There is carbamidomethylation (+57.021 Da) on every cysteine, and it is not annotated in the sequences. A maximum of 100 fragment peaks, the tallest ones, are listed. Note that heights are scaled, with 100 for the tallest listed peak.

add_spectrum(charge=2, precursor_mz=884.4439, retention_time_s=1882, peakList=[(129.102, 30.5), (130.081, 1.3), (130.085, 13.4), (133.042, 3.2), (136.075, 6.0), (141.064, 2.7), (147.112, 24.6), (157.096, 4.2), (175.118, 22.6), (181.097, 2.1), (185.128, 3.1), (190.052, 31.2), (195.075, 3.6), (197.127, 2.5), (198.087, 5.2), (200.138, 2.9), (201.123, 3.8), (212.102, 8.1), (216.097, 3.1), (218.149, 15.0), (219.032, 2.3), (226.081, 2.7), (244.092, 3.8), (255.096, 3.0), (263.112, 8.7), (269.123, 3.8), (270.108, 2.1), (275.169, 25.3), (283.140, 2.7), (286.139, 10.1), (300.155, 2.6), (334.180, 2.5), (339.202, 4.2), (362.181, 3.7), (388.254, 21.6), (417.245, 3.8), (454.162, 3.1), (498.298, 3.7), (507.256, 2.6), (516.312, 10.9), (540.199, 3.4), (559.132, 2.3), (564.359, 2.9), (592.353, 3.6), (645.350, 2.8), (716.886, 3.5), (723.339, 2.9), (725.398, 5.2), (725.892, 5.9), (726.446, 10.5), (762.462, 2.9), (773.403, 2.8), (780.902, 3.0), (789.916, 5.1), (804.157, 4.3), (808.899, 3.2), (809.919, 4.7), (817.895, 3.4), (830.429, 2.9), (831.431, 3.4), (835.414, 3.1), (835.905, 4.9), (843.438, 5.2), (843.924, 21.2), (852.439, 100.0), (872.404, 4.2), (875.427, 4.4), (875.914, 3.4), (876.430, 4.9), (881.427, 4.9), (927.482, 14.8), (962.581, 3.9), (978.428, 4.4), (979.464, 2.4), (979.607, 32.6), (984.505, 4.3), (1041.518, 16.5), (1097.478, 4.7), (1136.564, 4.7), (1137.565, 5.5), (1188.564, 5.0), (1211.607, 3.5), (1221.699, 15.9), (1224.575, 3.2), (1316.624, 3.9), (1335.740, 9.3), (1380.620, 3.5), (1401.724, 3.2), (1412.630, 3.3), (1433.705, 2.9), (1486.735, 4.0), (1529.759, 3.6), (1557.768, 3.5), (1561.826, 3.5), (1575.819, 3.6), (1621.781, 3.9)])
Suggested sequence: [+42.0106]-M[+15.9949]ENNGGQPRPLQLGAK (0.99)
Chemical formula: C73H122N24O25S | Monoisotopic mass: 1766.8734 Da | Precursor error: -0.1 ppm | Share of listed intensity explained: 57% | Backbone bonds with an ion: 11 of 15 | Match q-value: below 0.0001 | Species: Phaeodactylum tricornutum | Order taken from the database: G5-Q7, P8-R9, P10-L11
Fragment matches: 147.112 (y1+); 218.149 (y2+); 275.169 (y3+); 388.254 (y4+); 516.312 (y5+); 726.446 (y7+); 979.607 (y9+); 1221.699 (y12+); 1335.740 (y13+); 725.398 (y14++); 789.916 (y15++); 190.052 (b1+); 1380.620 (b12+); 129.102 (y1-H2O+); 130.085 (y1-NH3+); 200.138 (y2-H2O+); 201.123 (y2-NH3+); 962.581 (y9-NH3+); 716.886 (y14-NH3++); 255.096 (b2-CH4SO+); 540.199 (b5-CH4SO+); 978.428 (b9-CH4SO+); 1188.564 (b11-CH4SO+); 1316.624 (b12-CH4SO+); 1486.735 (b14-CH4SO+); 1557.768 (b15-CH4SO+); 852.439 (precursor-CH4SO++); 875.427 (precursor-H2O++); 283.140 (int(GQP)); 339.202 (int(PLQ)); 592.353 (int(PRPLQ))

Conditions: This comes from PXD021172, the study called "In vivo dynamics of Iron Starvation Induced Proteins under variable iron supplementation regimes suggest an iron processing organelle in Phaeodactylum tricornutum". The biological source of the sample is Phaeodactylum tricornutum. Recorded for this sample: material: cells. The protease used was trypsin. Source instrument: Q Exactive Plus.